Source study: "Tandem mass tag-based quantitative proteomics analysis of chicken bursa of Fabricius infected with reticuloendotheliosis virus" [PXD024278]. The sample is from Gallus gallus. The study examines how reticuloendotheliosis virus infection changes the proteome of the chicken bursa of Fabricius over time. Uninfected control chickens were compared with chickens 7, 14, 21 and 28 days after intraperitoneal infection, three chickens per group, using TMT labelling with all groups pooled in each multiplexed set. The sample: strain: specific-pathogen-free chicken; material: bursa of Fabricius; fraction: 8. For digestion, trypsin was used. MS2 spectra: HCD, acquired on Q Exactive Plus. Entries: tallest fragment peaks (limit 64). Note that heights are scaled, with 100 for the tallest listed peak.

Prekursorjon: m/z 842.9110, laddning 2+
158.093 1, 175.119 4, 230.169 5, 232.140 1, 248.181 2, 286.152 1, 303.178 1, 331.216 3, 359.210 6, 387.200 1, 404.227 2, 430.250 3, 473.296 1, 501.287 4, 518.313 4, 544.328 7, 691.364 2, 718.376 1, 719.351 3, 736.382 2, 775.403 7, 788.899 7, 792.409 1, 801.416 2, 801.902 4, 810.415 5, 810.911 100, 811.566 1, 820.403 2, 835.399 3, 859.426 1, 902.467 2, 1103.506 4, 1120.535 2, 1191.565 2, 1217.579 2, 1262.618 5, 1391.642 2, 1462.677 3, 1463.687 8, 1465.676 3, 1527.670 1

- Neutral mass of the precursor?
  Result 1683.807 Da; calc: (m/z − 1.00728) × 2.

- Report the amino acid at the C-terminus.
  Arginine, symbol R.

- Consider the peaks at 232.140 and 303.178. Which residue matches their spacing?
  The interval measures 71.038 and matches alanine (A), residue mass 71.037.

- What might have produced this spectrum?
  [TMT6plex]-EAAW[Dioxidation]TM[Oxidation]SNITAGR
ID confidence: 90%
Also possible: none found

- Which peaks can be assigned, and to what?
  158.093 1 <y1-NH3+>, 175.119 4 <y1+>, 230.169 5 <tag ion>, 232.140 1 <y2+>, 248.181 2 <?>, 286.152 1 <y3-NH3+>, 303.178 1 <y3+>, 331.216 3 <a1+>, 359.210 6 <b1+>, 387.200 1 <y4-NH3+>, 404.227 2 <y4+>, 430.250 3 <b2+>, 473.296 1 <a3+>, 501.287 4 <b3+>, 518.313 4 <?>, 544.328 7 <?>, 691.364 2 <a4+>, 718.376 1 <y7+>, 719.351 3 <b4+>, 736.382 2 <?>, 775.403 7 <?>, 788.899 7 <?>, 792.409 1 <a5+>, 801.416 2 <y8-CH4SO+>, 801.902 4 <?>, 810.415 5 <?>, 810.911 100 <precursor-CH4SO++>, 811.566 1 <?>, 820.403 2 <b5+>, 835.399 3 <?>, 859.426 1 <?>, 902.467 2 <y9-CH4SO+>, 1103.506 4 <?>, 1120.535 2 <y10-CH4SO+>, 1191.565 2 <?>, 1217.579 2 <?>, 1262.618 5 <y12-CH4SO+>, 1391.642 2 <?>, 1462.677 3 <?>, 1463.687 8 <?>, 1465.676 3 <?>, 1527.670 1 <?>

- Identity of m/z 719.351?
  m/z 719.351, ion b4+, the first 4 residues (EAAW), charge 1+.